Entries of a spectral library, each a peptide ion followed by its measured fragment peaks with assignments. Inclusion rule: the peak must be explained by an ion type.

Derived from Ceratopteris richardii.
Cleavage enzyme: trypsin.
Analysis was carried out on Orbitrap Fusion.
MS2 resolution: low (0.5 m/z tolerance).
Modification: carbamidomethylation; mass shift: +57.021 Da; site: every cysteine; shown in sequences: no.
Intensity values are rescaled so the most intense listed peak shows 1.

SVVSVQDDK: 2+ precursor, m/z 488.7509
159.03, 0.11 = a2+; 187.11, 0.12 = b2+; 286.07, 0.09 = b3+; 355.20, 0.04 = b4-H2O+; 373.09, 0.05 = b4+
395.84, 0.23 = y7++; 454.24, 0.09 = b5-H2O+; 479.74, 1.00 = parent-H2O++; 505.20, 0.09 = y4+; 691.29, 0.31 = y6+
692.17, 0.04 = y6+ iso1; 715.37, 0.05 = b7+; 790.36, 0.67 = y7+; 791.33, 0.27 = y7+ iso1
Posterior probability: 99%